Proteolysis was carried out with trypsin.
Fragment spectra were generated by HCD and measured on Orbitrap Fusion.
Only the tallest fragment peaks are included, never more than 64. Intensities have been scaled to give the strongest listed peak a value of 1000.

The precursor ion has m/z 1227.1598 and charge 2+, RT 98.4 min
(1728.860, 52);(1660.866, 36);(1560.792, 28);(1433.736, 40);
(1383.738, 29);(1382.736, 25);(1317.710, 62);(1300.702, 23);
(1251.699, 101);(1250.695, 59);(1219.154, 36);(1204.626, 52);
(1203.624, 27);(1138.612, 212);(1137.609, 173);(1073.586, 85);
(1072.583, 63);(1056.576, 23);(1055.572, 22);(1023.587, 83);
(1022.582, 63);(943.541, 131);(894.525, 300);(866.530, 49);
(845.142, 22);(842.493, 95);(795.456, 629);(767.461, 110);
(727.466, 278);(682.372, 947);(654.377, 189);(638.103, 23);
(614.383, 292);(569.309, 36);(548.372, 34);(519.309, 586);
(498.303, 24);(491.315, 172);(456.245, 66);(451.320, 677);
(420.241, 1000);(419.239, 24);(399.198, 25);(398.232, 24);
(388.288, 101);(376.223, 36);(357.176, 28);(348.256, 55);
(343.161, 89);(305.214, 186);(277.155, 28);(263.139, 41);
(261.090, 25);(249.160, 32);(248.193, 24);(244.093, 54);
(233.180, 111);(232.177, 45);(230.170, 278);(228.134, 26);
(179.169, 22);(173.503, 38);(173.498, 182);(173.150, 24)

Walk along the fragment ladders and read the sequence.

The precursor at m/z 1227.1598, charge 2+, has a neutral mass of 2452.305 Da.

Stepping through the y ions from the C-terminus, beginning from water plus a proton (19.018):
y1 451.320: +432.302 = K(+304.21)
y2 614.383: +163.063 = Y
y3 727.466: +113.083 = L/I
y4 842.493: +115.027 = D
y5 943.541: +101.048 = T
y6 1072.583: +129.042 = E
y7 1203.624: +131.041 = M
Step from the final y ion to the whole peptide (MH+): 1249.69 = residues left unassigned

Beginning at a proton (1.007), read the b ions from the N-terminus:
b1 420.241: +419.234 = D with the terminal +304.21
b2 519.309: +99.068 = V
b3 682.372: +163.063 = Y
b4 795.456: +113.084 = L/I
b5 894.525: +99.069 = V
b6 1022.582: +128.057 = Q
b7 1137.609: +115.027 = D
b8 1250.695: +113.086 = L/I

With a calculated mass of 2452.306 Da, [TMTpro]-DVYIVQDLMETDLYK[TMTpro] is the matched peptide. Caveat: nothing in these steps tells L from I.

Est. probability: 99%
Annotation: {"451.320": "y1+", "614.383": "y2+", "727.466": "y3+", "842.493": "y4+", "943.541": "y5+", "1072.583": "y6+", "1203.624": "y7+", "420.241": "b1+", "519.309": "b2+", "682.372": "b3+", "795.456": "b4+", "894.525": "b5+", "1022.582": "b6+", "1137.609": "b7+", "1250.695": "b8+", "491.315": "a2+", "654.377": "a3+", "767.461": "a4+", "866.530": "a5+", "228.134": "int VQ", "244.093": "int QD", "249.160": "int YI-CO", "261.090": "int ME", "263.139": "int VY", "277.155": "int YI", "343.161": "int VQD", "357.176": "int QDL", "376.223": "int VYI", "456.245": "int IVQD", "305.214": "cleaved tag", "1138.612": "b7+ isotope"}